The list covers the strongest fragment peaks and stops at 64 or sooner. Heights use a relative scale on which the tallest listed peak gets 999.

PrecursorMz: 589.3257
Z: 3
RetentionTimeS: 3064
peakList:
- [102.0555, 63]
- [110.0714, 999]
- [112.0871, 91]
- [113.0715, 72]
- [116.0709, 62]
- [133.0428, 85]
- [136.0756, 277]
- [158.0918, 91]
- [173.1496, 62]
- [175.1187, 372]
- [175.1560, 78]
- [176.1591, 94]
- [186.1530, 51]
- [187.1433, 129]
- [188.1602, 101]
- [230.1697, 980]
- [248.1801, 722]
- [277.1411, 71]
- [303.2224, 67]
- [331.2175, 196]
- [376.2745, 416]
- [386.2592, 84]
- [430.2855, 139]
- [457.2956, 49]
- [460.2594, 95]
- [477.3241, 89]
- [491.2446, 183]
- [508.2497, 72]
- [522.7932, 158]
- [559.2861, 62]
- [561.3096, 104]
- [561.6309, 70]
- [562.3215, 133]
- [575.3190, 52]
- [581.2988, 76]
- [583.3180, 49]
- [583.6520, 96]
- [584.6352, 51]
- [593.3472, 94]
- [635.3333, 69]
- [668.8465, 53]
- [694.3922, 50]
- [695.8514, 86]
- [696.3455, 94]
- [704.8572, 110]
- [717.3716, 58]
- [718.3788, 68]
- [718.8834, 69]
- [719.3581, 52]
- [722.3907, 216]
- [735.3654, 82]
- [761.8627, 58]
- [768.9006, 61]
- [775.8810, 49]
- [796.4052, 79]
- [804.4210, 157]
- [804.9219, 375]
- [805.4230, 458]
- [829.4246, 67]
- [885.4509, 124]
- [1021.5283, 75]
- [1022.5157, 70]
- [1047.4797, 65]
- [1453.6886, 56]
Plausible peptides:
1) (tmt)-TVYEYHRPDK(tmt) (99%)
Modifications: a TMT 6/10/11-plex tag on the N-terminus and a TMT 6/10/11-plex tag on K10 | Chemical formula: C75[13C]8H126N18[15N]2O22 | Monoisotopic mass: 1764.9565 Da | Precursor error: -0.7 ppm | Matched intensity: 47% | Cleavages seen: 7 of 9 | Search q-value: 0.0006 | Organism: Bos taurus | Neutral mass: 1764.955 Da | Residues the ladder does not order: R7-D9
Peak labels: 376.2745 [y1], 522.7932 [y6++], 668.8465 [y8++], 718.3788 [y9++], 331.2175 [b1], 430.2855 [b2], 593.3472 [b3], 722.3907 [b4], 885.4509 [b5], 1022.5157 [b6], 695.8514 [b9++], 581.2988 [b7-NH3++], 303.2224 [a1], 694.3922 [a4], 583.3180 [parent-H2O+++], 583.6520 [parent-NH3+++], 102.0555 [immonium E], 110.0714 [immonium H], 112.0871 [immonium R-NH3], 136.0756 [immonium Y], 230.1697 [intact tag], 718.8834 [y9++ isotope]

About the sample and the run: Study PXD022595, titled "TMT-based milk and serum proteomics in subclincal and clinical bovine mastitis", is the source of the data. The sample is from Bos taurus. BCA protein assay; 35 µg protein reduced (DTT), alkylated (IAA), acetone-precipitated, trypsin-digested; TMT sixplex labelling with pooled internal standard; DDA LC-MS/MS on Q Exactive. The sample: material: serum. The protease here was trypsin. Mass spectrometer used: Q Exactive.